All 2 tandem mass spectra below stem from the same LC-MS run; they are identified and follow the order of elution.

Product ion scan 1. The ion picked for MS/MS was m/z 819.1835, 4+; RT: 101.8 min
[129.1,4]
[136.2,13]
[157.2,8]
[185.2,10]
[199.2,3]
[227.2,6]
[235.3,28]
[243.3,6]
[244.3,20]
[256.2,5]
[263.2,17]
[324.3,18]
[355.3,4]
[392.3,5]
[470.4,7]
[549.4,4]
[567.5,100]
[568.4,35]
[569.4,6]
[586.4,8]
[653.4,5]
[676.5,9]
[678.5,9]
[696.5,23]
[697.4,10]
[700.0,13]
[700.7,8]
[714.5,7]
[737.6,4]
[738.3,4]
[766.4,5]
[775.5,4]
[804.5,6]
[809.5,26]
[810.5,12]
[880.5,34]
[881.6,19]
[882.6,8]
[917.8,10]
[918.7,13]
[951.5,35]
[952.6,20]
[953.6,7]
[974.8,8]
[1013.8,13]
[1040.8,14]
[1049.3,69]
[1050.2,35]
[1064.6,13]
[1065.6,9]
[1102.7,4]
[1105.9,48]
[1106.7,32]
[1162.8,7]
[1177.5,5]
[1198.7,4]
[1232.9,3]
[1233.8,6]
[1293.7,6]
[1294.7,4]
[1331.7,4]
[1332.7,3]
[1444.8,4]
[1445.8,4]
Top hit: YVECSALTQKGLKNVFDEAILAALEPPEPK [very likely]
Peaks accounted for:
[129.1,4] y1-H2O
[136.2,13] imm. Y
[157.2,8] none
[185.2,10] none
[199.2,3] none
[227.2,6] y2-NH3
[235.3,28] a2
[243.3,6] none
[244.3,20] y2
[256.2,5] none
[263.2,17] b2
[324.3,18] none
[355.3,4] y3-H2O
[392.3,5] b3
[470.4,7] y4
[549.4,4] y5-H2O
[567.5,100] y5
[568.4,35] y5 M+1
[569.4,6] none
[586.4,8] none
[653.4,5] b6
[676.5,9] none
[678.5,9] y6-H2O
[696.5,23] y6
[697.4,10] y6 M+1
[700.0,13] b19(3+)
[700.7,8] none
[714.5,7] none
[737.6,4] none
[738.3,4] none
[766.4,5] b7
[775.5,4] none
[804.5,6] none
[809.5,26] y7
[810.5,12] y7 M+1
[880.5,34] y8
[881.6,19] y8 M+1
[882.6,8] none
[917.8,10] none
[918.7,13] none
[951.5,35] y9
[952.6,20] y9 M+1
[953.6,7] none
[974.8,8] none
[1013.8,13] b18(2+)
[1040.8,14] none
[1049.3,69] b19(2+)
[1050.2,35] none
[1064.6,13] y10
[1065.6,9] y10 M+1
[1102.7,4] none
[1105.9,48] b20(2+)
[1106.7,32] none
[1162.8,7] none
[1177.5,5] none
[1198.7,4] none
[1232.9,3] none
[1233.8,6] none
[1293.7,6] b12
[1294.7,4] b12 M+1
[1331.7,4] none
[1332.7,3] none
[1444.8,4] none
[1445.8,4] none

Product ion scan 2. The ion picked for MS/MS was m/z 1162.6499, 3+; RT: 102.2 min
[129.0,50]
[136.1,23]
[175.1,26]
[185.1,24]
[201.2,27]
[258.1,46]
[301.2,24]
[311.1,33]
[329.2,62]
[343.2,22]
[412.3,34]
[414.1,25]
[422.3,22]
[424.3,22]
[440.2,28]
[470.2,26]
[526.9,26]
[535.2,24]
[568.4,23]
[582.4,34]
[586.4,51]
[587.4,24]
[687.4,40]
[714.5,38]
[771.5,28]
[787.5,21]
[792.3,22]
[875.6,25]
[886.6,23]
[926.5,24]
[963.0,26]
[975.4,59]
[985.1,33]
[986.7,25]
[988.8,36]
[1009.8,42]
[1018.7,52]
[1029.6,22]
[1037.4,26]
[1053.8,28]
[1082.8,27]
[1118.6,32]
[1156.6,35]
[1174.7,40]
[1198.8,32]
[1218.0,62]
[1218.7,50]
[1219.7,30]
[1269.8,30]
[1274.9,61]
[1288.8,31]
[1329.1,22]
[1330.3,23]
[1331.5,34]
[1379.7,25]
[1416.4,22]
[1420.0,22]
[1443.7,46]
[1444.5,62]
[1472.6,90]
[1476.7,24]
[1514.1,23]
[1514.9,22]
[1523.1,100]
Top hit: SLGALTGPQLLSLAQSPAGSHVLDAILTSPSVTRK [near certain]
Mods: none
Formula: C153H261N43O49
Calculated monoisotopic mass: 3484.9253 Da
Cleavages seen: 17 of 34
Residues whose order the peaks leave open: S1-L2, P8-Q9, L13-A14, A18-I26, T28-S29, P30-K35
Peaks accounted for:
[129.0,50] none
[136.1,23] none
[175.1,26] none
[185.1,24] none
[201.2,27] b2
[258.1,46] b3
[301.2,24] none
[311.1,33] b4-H2O
[329.2,62] b4
[343.2,22] none
[412.3,34] none
[414.1,25] none
[422.3,22] none
[424.3,22] b5-H2O
[440.2,28] none
[470.2,26] none
[526.9,26] none
[535.2,24] none
[568.4,23] none
[582.4,34] b7-H2O
[586.4,51] none
[587.4,24] none
[687.4,40] y6
[714.5,38] none
[771.5,28] none
[787.5,21] none
[792.3,22] none
[875.6,25] y8
[886.6,23] none
[926.5,24] y18(2+)
[963.0,26] y28(3+)
[975.4,59] y19(2+)
[985.1,33] b21-H2O(2+)
[986.7,25] none
[988.8,36] y9
[1009.8,42] none
[1018.7,52] y20(2+)
[1029.6,22] none
[1037.4,26] none
[1053.8,28] none
[1082.8,27] y21(2+)
[1118.6,32] none
[1156.6,35] none
[1174.7,40] y23(2+)
[1198.8,32] none
[1218.0,62] y24(2+)
[1218.7,50] none
[1219.7,30] none
[1269.8,30] none
[1274.9,61] y25(2+)
[1288.8,31] none
[1329.1,22] none
[1330.3,23] none
[1331.5,34] y26(2+)
[1379.7,25] none
[1416.4,22] none
[1420.0,22] none
[1443.7,46] y28(2+)
[1444.5,62] none
[1472.6,90] y29(2+)
[1476.7,24] none
[1514.1,23] y30-H2O(2+)
[1514.9,22] none
[1523.1,100] y30(2+)

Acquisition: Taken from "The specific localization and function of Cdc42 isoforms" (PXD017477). The sample was obtained from Homo sapiens. Sample conditions: strain: HEK; material: cell lysate; extract: GFP-Trap immunoprecipitation, on-bead trypsin/LysC digest; time: 2 days after transfection. Protein cleavage by trypsin. Instrument = Orbitrap Fusion; fragmentation = HCD. The fragment scans are low resolution (about ±0.5 m/z).